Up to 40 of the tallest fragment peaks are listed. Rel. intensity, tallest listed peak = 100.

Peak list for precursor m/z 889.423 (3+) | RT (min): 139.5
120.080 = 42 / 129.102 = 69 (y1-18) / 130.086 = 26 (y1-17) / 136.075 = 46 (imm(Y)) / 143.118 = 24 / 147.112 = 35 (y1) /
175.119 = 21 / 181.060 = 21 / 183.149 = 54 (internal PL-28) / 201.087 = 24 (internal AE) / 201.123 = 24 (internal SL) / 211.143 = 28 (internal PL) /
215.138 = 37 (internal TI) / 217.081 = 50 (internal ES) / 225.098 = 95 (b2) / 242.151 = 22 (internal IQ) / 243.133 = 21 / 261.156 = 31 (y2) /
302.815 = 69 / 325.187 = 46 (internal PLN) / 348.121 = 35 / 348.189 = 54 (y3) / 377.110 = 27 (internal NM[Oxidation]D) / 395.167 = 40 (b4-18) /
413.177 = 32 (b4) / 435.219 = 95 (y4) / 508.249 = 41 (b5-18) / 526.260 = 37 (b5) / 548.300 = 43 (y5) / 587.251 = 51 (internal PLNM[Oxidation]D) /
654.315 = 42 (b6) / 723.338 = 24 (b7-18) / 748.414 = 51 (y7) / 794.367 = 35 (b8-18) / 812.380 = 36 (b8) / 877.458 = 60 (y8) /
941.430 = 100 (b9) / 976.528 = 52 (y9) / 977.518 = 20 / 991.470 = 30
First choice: SHSTIQSAEPLNM[Oxidation]DYVESLLSSNK (prob. 99%)
Elemental formula: C112H180N30O43S
Share of listed intensity explained: 83%
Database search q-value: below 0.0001
Source protein: Phosphate acetyltransferase (pta, B4EZE0)
Location: 58-81
Organism: Proteus mirabilis
Precursor neutral mass: 2665.247 Da
Order taken from the database: S1-H2, S3-T4, S7-A8, P10-Y15, S18-L19

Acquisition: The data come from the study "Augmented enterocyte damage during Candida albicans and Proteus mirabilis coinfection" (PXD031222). Species listed for the study: Candida albicans and Proteus mirabilis HI4320. The sample: strain: HI4320; medium: KBM cell culture medium; treatment: none (unconditioned medium); time: 5 h. The protein sample was treated with trypsin for digestion. The measurements were made on Q Exactive HF.